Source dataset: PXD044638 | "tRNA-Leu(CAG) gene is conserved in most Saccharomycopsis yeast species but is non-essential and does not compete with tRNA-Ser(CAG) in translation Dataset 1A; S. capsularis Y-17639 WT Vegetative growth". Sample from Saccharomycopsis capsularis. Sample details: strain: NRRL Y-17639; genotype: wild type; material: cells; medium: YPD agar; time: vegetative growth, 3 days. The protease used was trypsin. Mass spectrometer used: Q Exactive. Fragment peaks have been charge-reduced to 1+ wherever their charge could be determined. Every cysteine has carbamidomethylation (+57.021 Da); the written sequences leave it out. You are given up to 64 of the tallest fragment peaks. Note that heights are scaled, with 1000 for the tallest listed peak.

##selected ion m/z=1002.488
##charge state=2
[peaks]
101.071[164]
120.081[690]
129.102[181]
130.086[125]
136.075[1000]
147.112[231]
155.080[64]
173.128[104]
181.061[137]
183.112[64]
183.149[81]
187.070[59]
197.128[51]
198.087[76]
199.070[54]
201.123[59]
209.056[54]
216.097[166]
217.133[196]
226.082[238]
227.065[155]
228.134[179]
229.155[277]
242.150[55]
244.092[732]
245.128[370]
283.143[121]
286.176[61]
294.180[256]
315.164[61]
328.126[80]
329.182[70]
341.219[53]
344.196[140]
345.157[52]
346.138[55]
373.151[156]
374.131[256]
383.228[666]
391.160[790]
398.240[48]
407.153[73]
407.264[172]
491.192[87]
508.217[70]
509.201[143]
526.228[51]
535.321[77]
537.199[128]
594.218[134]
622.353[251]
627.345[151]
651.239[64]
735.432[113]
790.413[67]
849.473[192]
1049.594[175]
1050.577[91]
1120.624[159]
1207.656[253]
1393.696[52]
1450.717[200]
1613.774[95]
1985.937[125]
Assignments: 147.11 is y1; 294.18 is y2; 407.26 is y3; 535.32 is y4; 622.35 is y5; 735.43 is y6; 849.47 is y7; 1049.59 is y9; 1120.62 is y10; 1207.66 is y11; 244.09 is b2; 391.16 is b3; 129.10 is y1-H2O; 130.09 is y1-NH3; 226.08 is b2-H2O; 227.07 is b2-NH3; 373.15 is b3-H2O; 374.13 is b3-NH3; 537.20 is b4-NH3; 594.22 is b5-NH3; 651.24 is b6-NH3; 101.07 is a1; 216.10 is a2; 173.13 is int(SL-CO); 183.11 is int(SL-H2O); 187.07 is int(GE); 201.12 is int(SL); 228.13 is int(LN); 242.15 is int(QL); 315.16 is int(SLN); 329.18 is int(LSQ); 341.22 is int(LNL); 407.15 is int(YGGE); 120.08 is immonium F; 136.08 is immonium Y
Likeliest peptide: QDFYGGESASLNLSQLFK
Conf.: 99%
Other possibilities: none in contention
PTMs: none; Molecular formula: C90H134N22O30; Calculated monoisotopic mass: 2002.9636 Da; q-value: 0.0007; From protein: Rab GDP dissociation inhibitor (DASC09_040620, A0AAV5QQ44); Residues: 36-53; Order not shown by the fragments: Q1-D2, Y4-E7, S10-L11